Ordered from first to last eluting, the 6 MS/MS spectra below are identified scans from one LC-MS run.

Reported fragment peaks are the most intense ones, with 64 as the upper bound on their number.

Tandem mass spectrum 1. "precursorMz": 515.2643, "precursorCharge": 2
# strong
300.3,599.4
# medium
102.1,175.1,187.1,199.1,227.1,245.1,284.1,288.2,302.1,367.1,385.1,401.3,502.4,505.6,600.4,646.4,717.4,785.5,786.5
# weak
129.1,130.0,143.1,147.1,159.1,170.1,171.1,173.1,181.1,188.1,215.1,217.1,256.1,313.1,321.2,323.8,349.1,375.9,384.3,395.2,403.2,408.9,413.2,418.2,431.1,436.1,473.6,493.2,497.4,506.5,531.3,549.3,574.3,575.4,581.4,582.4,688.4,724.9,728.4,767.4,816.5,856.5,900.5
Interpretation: EDGEPTLIR [near certain]
Mods: none
Explained intensity: 64%
Backbone bonds with an ion: 8 of 8
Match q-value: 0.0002
From protein: Diaminopimelate decarboxylase (lysA, B8I697)
Observed mass: 1028.514 Da
Marked peaks: y1 175.1, y2 288.2, y3 401.3, y4 502.4, y5 599.4, y5++ 300.3, y6 728.4, y7 785.5, y8 900.5, b2 245.1, b3 302.1, b4 431.1, y5-H2O 581.4, y5-NH3 582.4, y7-H2O 767.4, b2-H2O 227.1, b3-H2O 284.1, b4-H2O 413.2, a1 102.1, a2 217.1, a4 403.2, y5 M+1 600.4, y7 M+1 786.5

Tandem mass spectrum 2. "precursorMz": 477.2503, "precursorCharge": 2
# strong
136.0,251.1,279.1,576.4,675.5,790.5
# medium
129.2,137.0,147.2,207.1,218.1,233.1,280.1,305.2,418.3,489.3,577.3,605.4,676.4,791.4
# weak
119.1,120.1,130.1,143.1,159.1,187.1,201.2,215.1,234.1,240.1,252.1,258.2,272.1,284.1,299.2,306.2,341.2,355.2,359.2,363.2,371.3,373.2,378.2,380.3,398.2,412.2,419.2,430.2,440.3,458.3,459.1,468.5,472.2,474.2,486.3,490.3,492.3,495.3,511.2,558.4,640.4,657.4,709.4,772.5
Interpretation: YDVSALSAK [near certain]
Mods: none
Explained intensity: 59%
Backbone bonds with an ion: 8 of 8
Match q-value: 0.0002
From protein: Phage tail region protein (Ccel_1502, B8I228)
Observed mass: 952.486 Da
Marked peaks: y1 147.2, y2 218.1, y3 305.2, y4 418.3, y5 489.3, y6 576.4, y7 675.5, y8 790.5, b2 279.1, b3 378.2, y1-H2O 129.2, y6-H2O 558.4, y7-H2O 657.4, y8-H2O 772.5, a2 251.1, y5 M+1 490.3, y6 M+1 577.3, y7 M+1 676.4, y8 M+1 791.4

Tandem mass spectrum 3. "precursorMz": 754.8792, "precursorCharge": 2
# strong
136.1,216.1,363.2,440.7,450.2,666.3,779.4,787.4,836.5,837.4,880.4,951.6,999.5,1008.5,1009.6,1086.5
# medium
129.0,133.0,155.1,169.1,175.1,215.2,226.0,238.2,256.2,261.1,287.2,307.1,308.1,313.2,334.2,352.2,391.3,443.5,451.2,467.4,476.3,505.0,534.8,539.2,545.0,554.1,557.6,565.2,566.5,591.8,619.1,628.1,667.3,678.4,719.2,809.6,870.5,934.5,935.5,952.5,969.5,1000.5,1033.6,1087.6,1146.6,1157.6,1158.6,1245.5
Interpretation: TNFLVM(ox)QNEQIR [very likely]
Mods: oxidation on M6
Explained intensity: 14%
Backbone bonds with an ion: 6 of 11
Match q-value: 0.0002
From protein: Uncharacterized protein (Ccel_3336, B8I1J0)
Observed mass: 1507.744 Da
Marked peaks: y1 175.1, y6 787.4, y7 934.5, y8 1033.6, y9 1146.6, b2 216.1, b3 363.2, b4 476.3

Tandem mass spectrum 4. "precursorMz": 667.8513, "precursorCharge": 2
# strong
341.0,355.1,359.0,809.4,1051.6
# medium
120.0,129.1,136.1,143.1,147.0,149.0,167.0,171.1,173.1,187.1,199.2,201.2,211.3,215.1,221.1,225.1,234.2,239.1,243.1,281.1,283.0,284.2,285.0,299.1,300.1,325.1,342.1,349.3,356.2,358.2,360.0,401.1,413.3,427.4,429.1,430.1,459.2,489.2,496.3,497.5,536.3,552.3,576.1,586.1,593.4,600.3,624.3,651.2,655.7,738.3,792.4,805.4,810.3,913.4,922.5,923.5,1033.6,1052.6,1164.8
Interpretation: GIIELANQFDSK [near certain]
Mods: none
Explained intensity: 33%
Backbone bonds with an ion: 10 of 11
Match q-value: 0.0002
From protein: Purine operon repressor, PurR (Ccel_3095, B8I061)
Observed mass: 1333.688 Da
Marked peaks: y1 147.0, y2 234.2, y3 349.3, y4 496.3, y5 624.3, y6 738.3, y7 809.4, y8 922.5, y9 1051.6, b2 171.1, b3 284.2, b4 413.3, y1-H2O 129.1, y7-NH3 792.4, y9-H2O 1033.6, a2 143.1, immonium F 120.0, y7 M+1 810.3, y8 M+1 923.5, y9 M+1 1052.6

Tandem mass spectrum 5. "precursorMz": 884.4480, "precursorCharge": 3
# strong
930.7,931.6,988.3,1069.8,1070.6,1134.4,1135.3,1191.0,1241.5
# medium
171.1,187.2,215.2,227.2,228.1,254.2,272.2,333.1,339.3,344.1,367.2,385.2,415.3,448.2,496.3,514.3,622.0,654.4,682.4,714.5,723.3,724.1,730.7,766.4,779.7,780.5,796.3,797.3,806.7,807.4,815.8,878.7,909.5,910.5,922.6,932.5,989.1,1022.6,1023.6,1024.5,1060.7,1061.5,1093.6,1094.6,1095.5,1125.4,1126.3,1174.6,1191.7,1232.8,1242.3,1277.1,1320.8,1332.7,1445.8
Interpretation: VATIEYDPNRTANIALLNYADGEK [near certain]
Mods: none
Explained intensity: 65%
Backbone bonds with an ion: 15 of 23
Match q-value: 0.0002
From protein: Large ribosomal subunit protein uL2 (rplB, B8I7Y2)
Observed mass: 2650.322 Da
Marked peaks: y3 333.1, y4 448.2, y6 682.4, y7 796.3, y8 909.5, y9 1022.6, y10 1093.6, y12 1320.8, y17++ 930.7, y18++ 988.3, y19++ 1069.8, y20++ 1134.4, y21++ 1191.0, y22++ 1241.5, b2 171.1, b3 272.2, b4 385.2, b5 514.3, b6++ 339.3, b13 1445.8, b13++ 723.3, y19-H2O++ 1060.7, b3-H2O 254.2, b4-H2O 367.2, b5-H2O 496.3, b13-H2O++ 714.5, b15++ or y15-H2O++ 815.8, precursor-H2O+++ 878.7, y7 M+1 797.3, y8 M+1 910.5, y9 M+1 1023.6, y10 M+1 1094.6

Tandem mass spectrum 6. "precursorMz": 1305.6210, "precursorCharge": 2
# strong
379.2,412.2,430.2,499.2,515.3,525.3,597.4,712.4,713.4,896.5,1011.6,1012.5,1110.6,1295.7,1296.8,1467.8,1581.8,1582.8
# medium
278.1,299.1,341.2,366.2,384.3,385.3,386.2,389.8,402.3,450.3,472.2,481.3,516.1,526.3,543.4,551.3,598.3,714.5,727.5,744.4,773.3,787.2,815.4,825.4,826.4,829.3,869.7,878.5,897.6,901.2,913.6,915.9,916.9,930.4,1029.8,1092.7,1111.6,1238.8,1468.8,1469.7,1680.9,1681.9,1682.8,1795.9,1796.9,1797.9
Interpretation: LSGTALSNADVNGDGQVDALDFATMK [near certain]
Mods: none
Explained intensity: 67%
Backbone bonds with an ion: 18 of 25
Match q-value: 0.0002
From protein: Endo-1,4-beta-xylanase (Ccel_0750, B8I7X1)
Observed mass: 2609.227 Da
Marked peaks: y2 278.1, y3 379.2, y4 450.3, y5 597.4, y6 712.4, y7 825.4, y8 896.5, y9 1011.6, y10 1110.6, y11 1238.8, y12 1295.7, y14 1467.8, y15 1581.8, y16 1680.9, y17 1795.9, b5 430.2, b6 543.4, b8 744.4, b9 815.4, b10 930.4, b11 1029.8, y8-H2O 878.5, y10-H2O 1092.7, b4-H2O 341.2, b6-H2O 525.3, b8-NH3 727.5, b10-NH3 913.6, b17-NH3 1582.8, a5 402.3, y5 M+1 598.3, y7 M+1 826.4, y8 M+1 897.6, y9 M+1 1012.5, y10 M+1 1111.6, y14 M+1 1468.8, y16 M+1 1681.9, y17 M+1 1796.9

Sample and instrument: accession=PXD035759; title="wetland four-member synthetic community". A four-species synthetic wetland community (cellulolytic fermenter, sulfate reducer, hydrogenotrophic and acetoclastic methanogens) was grown on cellulose for 7 days, with or without daily sulfate addition, to study cross-feeding and the response to sulfate intrusion. Cell pellets lysed in SDS/DTT buffer at 60 °C, TCA/acetone precipitation, filter-aided sample preparation with Trypsin/LysC digestion; 2D-LC-MS/MS, label-free, on an Orbitrap instrument. Conditions of this sample: organism: Ruminiclostridium cellulolyticum + Desulfovibrio vulgaris + Methanospirillum hungatei + Methanosaeta concilii; strain: H10 + Hildenborough + JF-1 + GP6; material: cells (quad-culture cell pellet); medium: modified VM medium with 10 g/L cellulose. Digested with trypsin. Which instrument and fragmentation? LTQ Orbitrap Elite and HCD. The fragment scans are low resolution (about ±0.5 m/z).